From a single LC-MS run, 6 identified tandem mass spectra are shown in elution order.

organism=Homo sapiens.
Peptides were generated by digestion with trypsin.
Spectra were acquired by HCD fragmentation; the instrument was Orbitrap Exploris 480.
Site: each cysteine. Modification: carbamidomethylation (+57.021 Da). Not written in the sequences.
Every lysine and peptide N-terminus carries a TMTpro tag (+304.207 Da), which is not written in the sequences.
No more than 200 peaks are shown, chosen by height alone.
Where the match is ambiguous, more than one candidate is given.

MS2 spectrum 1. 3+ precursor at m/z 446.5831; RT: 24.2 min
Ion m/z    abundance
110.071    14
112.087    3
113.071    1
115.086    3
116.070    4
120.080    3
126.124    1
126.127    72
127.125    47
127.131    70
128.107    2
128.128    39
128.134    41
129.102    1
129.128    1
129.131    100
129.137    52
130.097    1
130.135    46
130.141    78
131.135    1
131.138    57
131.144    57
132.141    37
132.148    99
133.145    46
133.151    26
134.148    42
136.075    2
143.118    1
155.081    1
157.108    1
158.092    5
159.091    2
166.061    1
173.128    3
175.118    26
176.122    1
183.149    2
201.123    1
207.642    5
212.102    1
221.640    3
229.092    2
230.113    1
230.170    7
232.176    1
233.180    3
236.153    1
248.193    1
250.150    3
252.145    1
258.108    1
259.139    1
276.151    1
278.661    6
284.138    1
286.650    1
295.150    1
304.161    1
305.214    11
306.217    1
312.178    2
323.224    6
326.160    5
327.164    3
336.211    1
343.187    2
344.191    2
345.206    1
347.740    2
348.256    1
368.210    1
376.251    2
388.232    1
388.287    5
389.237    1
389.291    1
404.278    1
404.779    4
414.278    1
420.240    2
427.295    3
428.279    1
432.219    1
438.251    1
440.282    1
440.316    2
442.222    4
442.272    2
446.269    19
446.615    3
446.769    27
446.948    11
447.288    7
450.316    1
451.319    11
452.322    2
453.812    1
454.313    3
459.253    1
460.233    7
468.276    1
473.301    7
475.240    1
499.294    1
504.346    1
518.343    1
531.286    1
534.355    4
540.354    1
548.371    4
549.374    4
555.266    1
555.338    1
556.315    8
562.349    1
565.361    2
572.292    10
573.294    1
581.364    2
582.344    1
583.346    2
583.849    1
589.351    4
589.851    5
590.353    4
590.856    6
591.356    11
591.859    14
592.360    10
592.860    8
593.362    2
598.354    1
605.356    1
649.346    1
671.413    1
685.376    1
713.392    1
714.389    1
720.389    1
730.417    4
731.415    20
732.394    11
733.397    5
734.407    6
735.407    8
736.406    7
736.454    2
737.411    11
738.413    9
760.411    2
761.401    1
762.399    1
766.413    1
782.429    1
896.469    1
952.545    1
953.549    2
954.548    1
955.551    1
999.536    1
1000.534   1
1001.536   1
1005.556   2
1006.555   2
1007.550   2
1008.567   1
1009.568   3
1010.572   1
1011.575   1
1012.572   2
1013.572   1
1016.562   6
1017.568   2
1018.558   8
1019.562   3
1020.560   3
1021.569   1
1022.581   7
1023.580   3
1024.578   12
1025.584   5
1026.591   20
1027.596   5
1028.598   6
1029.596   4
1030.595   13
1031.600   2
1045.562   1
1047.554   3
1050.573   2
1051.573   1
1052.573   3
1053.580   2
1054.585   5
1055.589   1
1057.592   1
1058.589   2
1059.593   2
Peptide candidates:
1. HGGPLPYHR, probability 99%
Elemental formula: C55[13C]7H93N17[15N]2O14 | Calculated mass: 1336.7325 Da | Precursor error: -3.7 ppm | Intensity explained: 65% | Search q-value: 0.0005
Marked peaks: 110.071: imm H | 112.087: imm R-NH3 | 126.124: reporter ion | 126.127: reporter ion | 127.125: reporter ion | 127.131: reporter ion | 128.128: reporter ion | 128.134: reporter ion | 129.128: reporter ion | 129.131: reporter ion | 129.137: reporter ion | 130.135: reporter ion | 130.141: reporter ion | 131.135: reporter ion | 131.138: reporter ion | 131.144: reporter ion | 132.141: reporter ion | 132.148: reporter ion | 133.145: reporter ion | 133.151: reporter ion | 134.148: reporter ion | 136.075: imm Y | 157.108: y1-H2O | 158.092: y1-NH3 | 175.118: y1 | 176.122: y1 isotope | 221.640: b1++ | 250.150: b2++ | 278.661: b3++ | 286.650: y4++ | 295.150: y2-NH3 | 305.214: intact tag | 306.217: intact tag isotope | 312.178: y2 | 414.278: a1 | 442.272: b1 | 475.240: y3 | 499.294: b2 | 555.266: y4-NH3 | 556.315: b3 | 572.292: y4 | 573.294: y4 isotope | 685.376: y5 | 782.429: y6 | 896.469: y8

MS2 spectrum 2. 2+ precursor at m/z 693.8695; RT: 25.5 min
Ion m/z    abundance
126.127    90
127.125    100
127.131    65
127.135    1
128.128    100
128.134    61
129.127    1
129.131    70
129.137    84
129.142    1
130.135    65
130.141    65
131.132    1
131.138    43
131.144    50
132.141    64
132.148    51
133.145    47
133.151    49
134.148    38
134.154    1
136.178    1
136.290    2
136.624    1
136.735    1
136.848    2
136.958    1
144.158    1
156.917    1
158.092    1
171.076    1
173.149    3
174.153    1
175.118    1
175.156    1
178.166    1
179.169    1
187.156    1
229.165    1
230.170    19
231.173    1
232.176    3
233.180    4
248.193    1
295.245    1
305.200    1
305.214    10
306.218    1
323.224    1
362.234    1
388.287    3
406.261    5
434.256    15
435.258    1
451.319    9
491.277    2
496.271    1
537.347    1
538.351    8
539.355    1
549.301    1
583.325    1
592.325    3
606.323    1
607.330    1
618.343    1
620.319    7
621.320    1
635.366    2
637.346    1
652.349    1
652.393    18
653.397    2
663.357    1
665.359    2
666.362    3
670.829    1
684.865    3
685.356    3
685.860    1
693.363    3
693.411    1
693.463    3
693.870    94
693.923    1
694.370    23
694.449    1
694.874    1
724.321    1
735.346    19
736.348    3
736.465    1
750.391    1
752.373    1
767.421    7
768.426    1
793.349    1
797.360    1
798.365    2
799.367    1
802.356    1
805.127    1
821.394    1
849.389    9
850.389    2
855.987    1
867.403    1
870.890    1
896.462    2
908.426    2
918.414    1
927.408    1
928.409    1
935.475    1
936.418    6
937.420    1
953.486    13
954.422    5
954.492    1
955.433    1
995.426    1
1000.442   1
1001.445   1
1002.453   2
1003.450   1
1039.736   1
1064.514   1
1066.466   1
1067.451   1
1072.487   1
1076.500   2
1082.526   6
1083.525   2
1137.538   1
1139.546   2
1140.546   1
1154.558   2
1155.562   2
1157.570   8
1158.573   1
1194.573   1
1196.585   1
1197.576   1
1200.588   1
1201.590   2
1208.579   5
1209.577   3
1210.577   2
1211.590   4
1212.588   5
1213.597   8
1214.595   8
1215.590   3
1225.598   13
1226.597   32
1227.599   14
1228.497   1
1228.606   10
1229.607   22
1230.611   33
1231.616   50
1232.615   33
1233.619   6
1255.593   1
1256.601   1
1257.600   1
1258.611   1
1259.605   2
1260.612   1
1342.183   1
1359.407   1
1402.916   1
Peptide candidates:
1. EGEDNSK, probability 99%
Elemental formula: C45[13C]14H97N11[15N]4O22 | Calculated mass: 1385.7284 Da | Precursor error: -2.8 ppm | Intensity explained: 77% | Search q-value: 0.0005
Marked peaks: 126.127: reporter ion | 127.125: reporter ion | 127.131: reporter ion | 127.135: reporter ion | 128.128: reporter ion | 128.134: reporter ion | 129.127: reporter ion | 129.131: reporter ion | 129.137: reporter ion | 129.142: reporter ion | 130.135: reporter ion | 130.141: reporter ion | 131.132: reporter ion | 131.138: reporter ion | 131.144: reporter ion | 132.141: reporter ion | 132.148: reporter ion | 133.145: reporter ion | 133.151: reporter ion | 134.148: reporter ion | 134.154: reporter ion | 305.214: intact tag | 306.218: intact tag isotope | 406.261: a1 | 434.256: b1 | 435.258: b1 isotope | 451.319: y1 | 491.277: b2 | 538.351: y2 | 539.355: y2 isotope | 592.325: a3 | 620.319: b3 | 621.320: b3 isotope | 635.366: y3-NH3 | 652.393: y3 | 653.397: y3 isotope | 684.865: precursor-H2O++ | 685.356: precursor-NH3++ | 685.860: precursor-NH3++ isotope | 693.870: precursor++ | 694.370: precursor++ isotope | 694.874: precursor++ 2nd isotope | 735.346: b4 | 736.348: b4 isotope | 750.391: y4-NH3 | 767.421: y4 | 768.426: y4 isotope | 821.394: a5 | 849.389: b5 | 850.389: b5 isotope | 896.462: y5 | 908.426: a6 | 918.414: b6-H2O | 935.475: y6-H2O | 936.418: b6 | 937.420: b6 isotope | 953.486: y6 | 954.492: y6 isotope

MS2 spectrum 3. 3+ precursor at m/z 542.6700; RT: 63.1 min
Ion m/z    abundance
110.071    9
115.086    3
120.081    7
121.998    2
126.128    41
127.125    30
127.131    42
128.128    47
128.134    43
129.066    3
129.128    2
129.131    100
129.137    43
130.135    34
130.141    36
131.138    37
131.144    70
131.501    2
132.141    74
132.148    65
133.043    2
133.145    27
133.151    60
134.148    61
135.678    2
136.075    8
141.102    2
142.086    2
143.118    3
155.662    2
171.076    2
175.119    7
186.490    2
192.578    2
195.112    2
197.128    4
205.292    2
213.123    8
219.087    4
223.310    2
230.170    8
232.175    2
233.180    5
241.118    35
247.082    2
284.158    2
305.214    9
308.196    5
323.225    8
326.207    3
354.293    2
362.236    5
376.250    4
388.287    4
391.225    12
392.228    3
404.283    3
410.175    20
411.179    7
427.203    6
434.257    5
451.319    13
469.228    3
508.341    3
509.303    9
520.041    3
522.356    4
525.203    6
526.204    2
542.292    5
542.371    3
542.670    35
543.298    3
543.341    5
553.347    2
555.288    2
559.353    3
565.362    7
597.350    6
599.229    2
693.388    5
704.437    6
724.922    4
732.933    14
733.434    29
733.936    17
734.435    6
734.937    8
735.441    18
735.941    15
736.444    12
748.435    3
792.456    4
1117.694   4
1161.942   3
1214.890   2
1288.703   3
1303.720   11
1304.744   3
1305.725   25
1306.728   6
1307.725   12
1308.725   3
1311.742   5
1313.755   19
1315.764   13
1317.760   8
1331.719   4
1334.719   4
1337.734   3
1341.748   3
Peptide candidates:
1. GFPSVLRGGK, probability 90%
Elemental formula: C62[13C]14H126N16[15N]4O18 | Calculated mass: 1624.9910 Da | Precursor error: -1.7 ppm | Intensity explained: 64% | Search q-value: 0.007
Marked peaks: 120.081: imm F | 126.128: reporter ion | 127.125: reporter ion | 127.131: reporter ion | 128.128: reporter ion | 128.134: reporter ion | 129.128: reporter ion | 129.131: reporter ion | 129.137: reporter ion | 130.135: reporter ion | 130.141: reporter ion | 131.138: reporter ion | 131.144: reporter ion | 132.141: reporter ion | 132.148: reporter ion | 133.145: reporter ion | 133.151: reporter ion | 134.148: reporter ion | 305.214: intact tag | 362.236: b1 | 451.319: y1 | 508.341: y2 | 509.303: b2 | 542.670: precursor+++ | 559.353: y8++ | 565.362: y3 | 693.388: b4 | 704.437: y4-NH3 | 792.456: b5 | 1117.694: y8

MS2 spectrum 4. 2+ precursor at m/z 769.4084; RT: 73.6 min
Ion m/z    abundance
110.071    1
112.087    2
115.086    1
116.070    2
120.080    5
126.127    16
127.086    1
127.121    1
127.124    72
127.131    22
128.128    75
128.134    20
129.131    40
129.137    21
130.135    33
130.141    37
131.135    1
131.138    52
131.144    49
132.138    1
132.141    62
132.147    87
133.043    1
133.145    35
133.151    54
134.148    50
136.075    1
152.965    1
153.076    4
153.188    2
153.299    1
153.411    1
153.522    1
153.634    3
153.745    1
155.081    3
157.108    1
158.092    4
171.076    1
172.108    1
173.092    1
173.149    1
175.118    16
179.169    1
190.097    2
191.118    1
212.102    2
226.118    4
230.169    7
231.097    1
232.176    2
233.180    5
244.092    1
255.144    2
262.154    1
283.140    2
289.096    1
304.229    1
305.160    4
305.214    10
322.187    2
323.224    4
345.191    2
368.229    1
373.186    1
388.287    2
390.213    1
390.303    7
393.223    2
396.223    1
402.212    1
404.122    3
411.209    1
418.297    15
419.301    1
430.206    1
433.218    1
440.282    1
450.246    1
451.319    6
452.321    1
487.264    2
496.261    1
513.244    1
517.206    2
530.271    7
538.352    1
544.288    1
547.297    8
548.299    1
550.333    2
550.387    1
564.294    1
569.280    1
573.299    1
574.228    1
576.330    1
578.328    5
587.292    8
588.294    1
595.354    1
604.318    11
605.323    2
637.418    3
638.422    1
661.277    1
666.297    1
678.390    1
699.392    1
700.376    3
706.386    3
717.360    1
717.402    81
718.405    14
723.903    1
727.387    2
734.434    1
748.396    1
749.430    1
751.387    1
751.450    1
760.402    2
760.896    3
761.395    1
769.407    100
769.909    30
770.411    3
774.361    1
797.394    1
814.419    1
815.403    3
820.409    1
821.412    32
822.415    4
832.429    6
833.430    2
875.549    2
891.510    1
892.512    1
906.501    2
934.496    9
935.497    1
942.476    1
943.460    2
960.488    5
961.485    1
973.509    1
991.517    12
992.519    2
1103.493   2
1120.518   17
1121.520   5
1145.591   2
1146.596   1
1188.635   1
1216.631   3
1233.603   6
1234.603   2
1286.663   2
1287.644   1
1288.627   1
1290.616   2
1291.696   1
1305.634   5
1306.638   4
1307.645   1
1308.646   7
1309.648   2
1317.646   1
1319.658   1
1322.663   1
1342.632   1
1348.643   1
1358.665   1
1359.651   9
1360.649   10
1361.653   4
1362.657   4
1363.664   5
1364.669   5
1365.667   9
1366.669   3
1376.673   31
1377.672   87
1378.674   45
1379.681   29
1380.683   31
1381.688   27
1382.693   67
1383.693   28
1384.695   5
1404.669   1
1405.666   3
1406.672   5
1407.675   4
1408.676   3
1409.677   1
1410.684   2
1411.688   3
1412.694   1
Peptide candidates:
1. LCQDLGPGAFR, probability 99%
Elemental formula: C61[13C]7H109N17[15N]2O19S | Calculated mass: 1536.8043 Da | Precursor error: -1.4 ppm | Intensity explained: 68% | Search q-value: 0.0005
Marked peaks: 112.087: imm R-NH3 | 120.080: imm F | 126.127: reporter ion | 127.086: int GP-CO | 127.121: reporter ion | 127.124: reporter ion | 127.131: reporter ion | 128.128: reporter ion | 128.134: reporter ion | 129.131: reporter ion | 129.137: reporter ion | 130.135: reporter ion | 130.141: reporter ion | 131.135: reporter ion | 131.138: reporter ion | 131.144: reporter ion | 132.138: reporter ion | 132.141: reporter ion | 132.147: reporter ion | 133.043: imm C(cam) | 133.145: reporter ion | 133.151: reporter ion | 134.148: reporter ion | 155.081: int GP | 157.108: y1-H2O | 158.092: y1-NH3 | 175.118: y1 | 212.102: int GPG | 226.118: int PGA | 244.092: int QD | 283.140: int GPGA | 289.096: int CQ | 305.160: y2-NH3 | 305.214: intact tag | 322.187: y2 | 373.186: int PGAF | 390.303: a1 | 393.223: y3 | 404.122: int CQD | 418.297: b1 | 419.301: b1 isotope | 433.218: y4-NH3 | 450.246: y4 | 517.206: int CQDL | 530.271: y5-NH3 | 547.297: y5 | 548.299: y5 isotope | 550.333: a2 | 578.328: b2 | 587.292: y6-NH3 | 588.294: y6-NH3 isotope | 604.318: y6 | 605.323: y6 isotope | 678.390: a3 | 700.376: y7-NH3 | 706.386: b3 | 717.402: y7 | 718.405: y7 isotope | 760.402: precursor-H2O++ | 760.896: precursor-NH3++ | 761.395: precursor-NH3++ isotope | 769.407: precursor++ | 769.909: precursor++ isotope | 770.411: precursor++ 2nd isotope | 814.419: y8-H2O | 815.403: y8-NH3 | 821.412: b4 | 822.415: b4 isotope | 832.429: y8 | 833.430: y8 isotope | 906.501: a5 | 934.496: b5 | 935.497: b5 isotope | 942.476: y9-H2O | 943.460: y9-NH3 | 960.488: y9 | 961.485: y9 isotope | 973.509: b6-H2O | 991.517: b6 | 992.519: b6 isotope | 1103.493: y10-NH3 | 1120.518: y10 | 1121.520: y10 isotope | 1145.591: b8 | 1146.596: b8 isotope | 1188.635: a9 | 1216.631: b9

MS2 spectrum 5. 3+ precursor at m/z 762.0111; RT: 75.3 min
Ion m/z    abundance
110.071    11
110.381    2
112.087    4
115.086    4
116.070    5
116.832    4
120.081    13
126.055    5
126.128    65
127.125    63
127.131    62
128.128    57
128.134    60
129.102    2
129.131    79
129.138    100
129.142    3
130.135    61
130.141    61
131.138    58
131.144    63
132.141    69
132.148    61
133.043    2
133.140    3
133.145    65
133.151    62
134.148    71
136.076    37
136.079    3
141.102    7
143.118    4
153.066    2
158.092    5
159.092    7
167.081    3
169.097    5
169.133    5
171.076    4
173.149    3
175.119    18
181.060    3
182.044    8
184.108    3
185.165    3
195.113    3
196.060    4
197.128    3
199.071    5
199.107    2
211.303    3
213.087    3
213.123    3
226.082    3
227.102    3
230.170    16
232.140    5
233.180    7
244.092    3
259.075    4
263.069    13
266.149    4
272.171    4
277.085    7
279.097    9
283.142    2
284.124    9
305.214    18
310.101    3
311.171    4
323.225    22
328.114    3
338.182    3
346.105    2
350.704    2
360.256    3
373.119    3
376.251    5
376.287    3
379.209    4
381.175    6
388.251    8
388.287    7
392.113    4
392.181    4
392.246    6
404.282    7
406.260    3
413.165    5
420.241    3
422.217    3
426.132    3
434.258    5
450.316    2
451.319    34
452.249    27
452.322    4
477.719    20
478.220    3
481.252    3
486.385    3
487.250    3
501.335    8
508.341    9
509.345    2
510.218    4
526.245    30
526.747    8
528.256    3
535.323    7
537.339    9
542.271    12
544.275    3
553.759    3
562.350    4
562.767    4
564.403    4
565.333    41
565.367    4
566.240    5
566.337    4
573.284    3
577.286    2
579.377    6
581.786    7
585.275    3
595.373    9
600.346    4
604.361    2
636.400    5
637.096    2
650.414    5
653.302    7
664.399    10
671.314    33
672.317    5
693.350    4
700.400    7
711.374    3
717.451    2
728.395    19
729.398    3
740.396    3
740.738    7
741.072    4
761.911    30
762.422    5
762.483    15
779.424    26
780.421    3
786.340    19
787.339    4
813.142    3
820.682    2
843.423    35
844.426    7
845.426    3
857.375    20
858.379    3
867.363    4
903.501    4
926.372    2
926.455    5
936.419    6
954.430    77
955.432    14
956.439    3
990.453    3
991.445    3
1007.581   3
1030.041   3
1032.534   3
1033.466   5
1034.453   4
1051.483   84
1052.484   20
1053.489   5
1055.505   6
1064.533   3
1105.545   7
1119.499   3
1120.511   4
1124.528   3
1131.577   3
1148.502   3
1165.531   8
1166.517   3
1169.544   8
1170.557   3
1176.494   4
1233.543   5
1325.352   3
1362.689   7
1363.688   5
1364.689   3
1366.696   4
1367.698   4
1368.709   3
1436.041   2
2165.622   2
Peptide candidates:
1. M(ox)LYDM(ox)ENPPADEYFGR, probability 99%
Elemental formula: C94[13C]7H147N21[15N]2O33S2 | Calculated mass: 2283.0149 Da | Precursor error: -1.5 ppm | Intensity explained: 78% | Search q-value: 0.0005
Marked peaks: 112.087: imm R-NH3 | 120.081: imm F | 126.128: reporter ion | 127.125: reporter ion | 127.131: reporter ion | 128.128: reporter ion | 128.134: reporter ion | 129.131: reporter ion | 129.138: reporter ion | 129.142: reporter ion | 130.135: reporter ion | 130.141: reporter ion | 131.138: reporter ion | 131.144: reporter ion | 132.141: reporter ion | 132.148: reporter ion | 133.140: reporter ion | 133.145: reporter ion | 133.151: reporter ion | 134.148: reporter ion | 136.076: imm Y | 141.102: int PA-CO | 158.092: y1-NH3 | 169.097: int PA | 175.119: y1 | 195.113: int PP | 226.082: int EN-H2O | 232.140: y2 | 244.092: int EN | 259.075: int M(ox)E-H2O | 263.069: int DM(ox) | 266.149: int PPA | 277.085: int M(ox)E | 279.097: int YD | 284.124: int PAD | 305.214: intact tag | 379.209: y3 | 381.175: int PPAD | 392.113: int DM(ox)E | 392.181: int LYD | 413.165: int PADE | 426.132: int YDM(ox) | 452.249: b1 | 477.719: y8++ | 478.220: y8++ isotope | 501.335: b2-CH4SO | 510.218: int PPADE | 526.245: y9++ | 526.747: y9++ isotope | 537.339: a2 | 542.271: y4 | 565.333: b2 | 566.337: b2 isotope | 653.302: y5-H2O | 664.399: b3-CH4SO | 671.314: y5 | 672.317: y5 isotope | 700.400: a3 | 728.395: b3 | 729.398: b3 isotope | 779.424: b4-CH4SO | 780.421: b4-CH4SO isotope | 786.340: y6 | 787.339: y6 isotope | 843.423: b4 | 844.426: b4 isotope | 845.426: b4 2nd isotope | 857.375: y7 | 858.379: y7 isotope | 926.455: b5-CH4SO | 936.419: y8-H2O | 954.430: y8 | 955.432: y8 isotope | 956.439: y8 2nd isotope | 990.453: b5 | 1033.466: y9-H2O | 1034.453: y9-NH3 | 1051.483: y9 | 1052.484: y9 isotope | 1053.489: y9 2nd isotope | 1055.505: b6-CH4SO | 1119.499: b6 | 1120.511: b6 isotope | 1148.502: y10-NH3 | 1165.531: y10 | 1169.544: b7-CH4SO | 1170.557: b7-CH4SO isotope | 1233.543: b7

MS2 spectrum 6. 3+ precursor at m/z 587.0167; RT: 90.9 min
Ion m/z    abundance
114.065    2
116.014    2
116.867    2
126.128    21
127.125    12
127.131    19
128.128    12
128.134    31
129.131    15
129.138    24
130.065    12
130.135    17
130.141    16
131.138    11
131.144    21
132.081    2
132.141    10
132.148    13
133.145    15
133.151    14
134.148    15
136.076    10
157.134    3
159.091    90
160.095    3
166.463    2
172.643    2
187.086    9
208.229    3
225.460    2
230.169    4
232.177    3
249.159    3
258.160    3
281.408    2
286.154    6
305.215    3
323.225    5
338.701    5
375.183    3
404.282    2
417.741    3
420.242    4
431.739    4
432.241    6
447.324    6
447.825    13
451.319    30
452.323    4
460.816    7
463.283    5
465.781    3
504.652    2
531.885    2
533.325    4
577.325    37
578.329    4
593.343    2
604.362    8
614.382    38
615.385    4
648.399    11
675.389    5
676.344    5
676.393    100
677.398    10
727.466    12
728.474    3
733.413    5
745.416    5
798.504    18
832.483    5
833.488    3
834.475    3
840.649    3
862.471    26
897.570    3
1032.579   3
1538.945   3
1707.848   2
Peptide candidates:
1. GTNVWVALYK, probability 99%
Elemental formula: C71[13C]14H133N15[15N]4O20 | Calculated mass: 1758.0325 Da | Precursor error: -2.4 ppm | Intensity explained: 80% | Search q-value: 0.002
Marked peaks: 126.128: reporter ion | 127.125: reporter ion | 127.131: reporter ion | 128.128: reporter ion | 128.134: reporter ion | 129.131: reporter ion | 129.138: reporter ion | 130.135: reporter ion | 130.141: reporter ion | 131.138: reporter ion | 131.144: reporter ion | 132.141: reporter ion | 132.148: reporter ion | 133.145: reporter ion | 133.151: reporter ion | 134.148: reporter ion | 136.076: imm Y | 159.091: imm W | 160.095: imm W isotope | 258.160: int VW-CO | 286.154: int VW | 305.215: intact tag | 451.319: y1 | 452.323: y1 isotope | 463.283: b2 | 577.325: b3 | 578.329: b3 isotope | 614.382: y2 | 615.385: y2 isotope | 648.399: a4 | 676.393: b4 | 677.398: b4 isotope | 727.466: y3 | 728.474: y3 isotope | 798.504: y4 | 834.475: a5 | 862.471: b5 | 897.570: y5 | 1032.579: b7